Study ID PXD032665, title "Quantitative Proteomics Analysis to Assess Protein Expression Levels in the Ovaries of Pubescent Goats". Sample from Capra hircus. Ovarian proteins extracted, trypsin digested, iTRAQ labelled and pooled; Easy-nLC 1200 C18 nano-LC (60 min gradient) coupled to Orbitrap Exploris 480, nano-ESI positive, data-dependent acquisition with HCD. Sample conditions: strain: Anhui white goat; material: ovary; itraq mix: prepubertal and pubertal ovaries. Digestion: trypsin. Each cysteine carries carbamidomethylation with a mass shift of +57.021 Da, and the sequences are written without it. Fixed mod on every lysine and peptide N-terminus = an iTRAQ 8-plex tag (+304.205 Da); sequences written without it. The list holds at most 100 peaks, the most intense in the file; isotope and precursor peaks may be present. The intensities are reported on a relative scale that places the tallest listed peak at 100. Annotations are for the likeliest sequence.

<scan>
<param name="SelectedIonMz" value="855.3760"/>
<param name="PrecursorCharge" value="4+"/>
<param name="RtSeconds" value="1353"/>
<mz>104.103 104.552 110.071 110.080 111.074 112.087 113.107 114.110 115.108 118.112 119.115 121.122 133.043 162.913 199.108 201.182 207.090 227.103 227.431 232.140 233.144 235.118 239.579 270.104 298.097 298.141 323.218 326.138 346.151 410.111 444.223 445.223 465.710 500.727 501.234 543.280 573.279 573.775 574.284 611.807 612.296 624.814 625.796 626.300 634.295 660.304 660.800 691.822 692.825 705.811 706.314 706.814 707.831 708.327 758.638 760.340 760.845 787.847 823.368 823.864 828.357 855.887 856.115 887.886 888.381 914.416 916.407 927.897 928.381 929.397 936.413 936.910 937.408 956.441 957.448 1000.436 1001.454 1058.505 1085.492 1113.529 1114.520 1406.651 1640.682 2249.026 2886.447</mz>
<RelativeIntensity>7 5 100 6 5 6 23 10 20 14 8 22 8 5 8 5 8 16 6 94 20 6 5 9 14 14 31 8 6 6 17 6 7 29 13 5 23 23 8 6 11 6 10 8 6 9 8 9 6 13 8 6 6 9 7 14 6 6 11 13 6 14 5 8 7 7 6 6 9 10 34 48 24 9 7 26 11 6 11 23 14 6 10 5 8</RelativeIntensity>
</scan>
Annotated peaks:
m/z 232.140: y(2)
m/z 444.223: y(4)
m/z 573.279: y(10)^2
m/z 707.831: y(13)^2
m/z 787.847: y(14)^2
m/z 823.368: y(15)^2
m/z 887.886: y(16)^2
m/z 936.413: y(17)^2
m/z 929.397: b(5)
m/z 1000.436: b(6)
m/z 500.727: b(6)^2
m/z 1113.529: b(7)
m/z 625.796: b(8)^2
m/z 705.811: b(9)^2
m/z 758.638: b(17)^3
m/z 956.441: y(8)-NH3
m/z 927.897: y(17)-NH3^2
m/z 199.108: int PE-CO
m/z 227.103: int PE
m/z 235.118: int HP
m/z 270.104: int HC-CO
m/z 298.097: int HC
m/z 298.141: int PEA
m/z 110.071: immonium H
m/z 112.087: immonium R-NH3
m/z 133.043: immonium C(cam)
m/z 113.107: reporter
m/z 114.110: reporter
m/z 115.108: reporter
m/z 118.112: reporter
m/z 119.115: reporter
m/z 121.122: reporter
m/z 111.074: immonium H iso1
m/z 233.144: y(2) iso1
m/z 445.223: y(4) iso1
m/z 626.300: b(8)^2 iso1
m/z 706.314: b(9)^2 iso1
m/z 706.814: b(9)^2 iso2
m/z 708.327: y(13)^2 iso1
m/z 823.864: y(15)^2 iso1
m/z 888.381: y(16)^2 iso1
m/z 936.910: y(17)^2 iso1
m/z 937.408: y(17)^2 iso2
m/z 957.448: y(8)-NH3 iso1
Rank 1: CEHSQ(-17.03)ALHCHPEACGPDATCVNRPDGR
Match probability: 70%
Next best: something unlisted (30%)